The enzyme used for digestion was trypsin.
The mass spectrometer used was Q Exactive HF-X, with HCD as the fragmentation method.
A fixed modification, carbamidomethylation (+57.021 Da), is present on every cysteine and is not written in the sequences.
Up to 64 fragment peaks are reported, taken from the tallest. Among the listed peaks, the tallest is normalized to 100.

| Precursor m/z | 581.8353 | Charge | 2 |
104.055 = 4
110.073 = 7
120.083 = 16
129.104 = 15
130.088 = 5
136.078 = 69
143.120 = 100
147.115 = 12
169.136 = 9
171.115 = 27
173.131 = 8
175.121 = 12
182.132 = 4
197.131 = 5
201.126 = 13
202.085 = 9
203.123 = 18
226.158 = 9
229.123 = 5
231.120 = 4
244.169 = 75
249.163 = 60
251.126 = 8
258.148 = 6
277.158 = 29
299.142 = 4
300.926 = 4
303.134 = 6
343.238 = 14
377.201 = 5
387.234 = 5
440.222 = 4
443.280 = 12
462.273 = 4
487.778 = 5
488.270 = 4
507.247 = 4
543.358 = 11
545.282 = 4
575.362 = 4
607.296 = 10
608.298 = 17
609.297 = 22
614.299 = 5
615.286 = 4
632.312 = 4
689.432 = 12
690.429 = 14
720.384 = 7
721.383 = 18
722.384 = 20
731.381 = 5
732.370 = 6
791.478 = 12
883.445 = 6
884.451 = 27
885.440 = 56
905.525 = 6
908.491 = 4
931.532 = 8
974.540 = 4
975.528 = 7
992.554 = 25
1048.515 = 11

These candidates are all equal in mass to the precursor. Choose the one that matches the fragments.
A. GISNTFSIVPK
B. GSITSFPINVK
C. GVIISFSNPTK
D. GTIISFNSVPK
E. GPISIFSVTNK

GISNTFSIVPK, labeled A.

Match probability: 0.99
Explained peaks: 143.120 (a2), 244.169 (y2), 171.115 (b2), 992.554 (y9), 120.083 (imm(F)), 129.104 (y1-H2O), 690.429 (y6), 343.238 (y3), 147.115 (y1), 791.478 (y7), 543.358 (y5), 226.158 (y2-H2O), 975.528 (y9-NH3), 905.525 (y8), 303.134 (int. SNT), 258.148 (b3), 387.234 (y7-H2O²⁺), 487.778 (y9-H2O²⁺), 130.088 (y1-NH3), 974.540 (y9-H2O), 488.270 (y9-NH3²⁺)